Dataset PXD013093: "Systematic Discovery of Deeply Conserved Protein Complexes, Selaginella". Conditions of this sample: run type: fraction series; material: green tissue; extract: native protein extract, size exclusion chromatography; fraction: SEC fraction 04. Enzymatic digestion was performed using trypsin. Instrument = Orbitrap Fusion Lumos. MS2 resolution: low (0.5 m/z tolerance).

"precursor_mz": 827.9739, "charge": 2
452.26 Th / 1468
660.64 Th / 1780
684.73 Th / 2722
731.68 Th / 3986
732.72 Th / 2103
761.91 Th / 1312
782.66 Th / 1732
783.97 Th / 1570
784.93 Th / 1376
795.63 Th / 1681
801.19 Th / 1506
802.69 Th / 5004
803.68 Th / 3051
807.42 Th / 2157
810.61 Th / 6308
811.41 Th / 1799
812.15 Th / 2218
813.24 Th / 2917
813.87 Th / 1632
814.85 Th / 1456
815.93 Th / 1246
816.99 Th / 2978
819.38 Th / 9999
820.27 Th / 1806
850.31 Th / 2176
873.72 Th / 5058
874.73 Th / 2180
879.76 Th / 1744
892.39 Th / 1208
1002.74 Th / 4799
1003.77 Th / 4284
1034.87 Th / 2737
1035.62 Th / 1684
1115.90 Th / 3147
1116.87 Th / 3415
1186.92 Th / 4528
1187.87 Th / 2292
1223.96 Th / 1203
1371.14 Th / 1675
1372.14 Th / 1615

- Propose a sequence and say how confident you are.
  {"QGVALALEAAADILTAK": "99%"}

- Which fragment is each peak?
  819.38,precursor-H2O++
873.72,y9+
802.69,y8+
1002.74,y10+
1186.92,y12+
731.68,y7+
1115.90,y11+
803.68,y8+ M+1
1187.87,y12+ M+1
874.73,y9+ M+1
732.72,y7+ M+1
660.64,y6+
782.66,b8+
1371.14,y14+
1372.14,y14+ M+1
1223.96,b13+

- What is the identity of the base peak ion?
  That peak, m/z 819.38, is precursor-H2O++: the whole peptide after loss of water.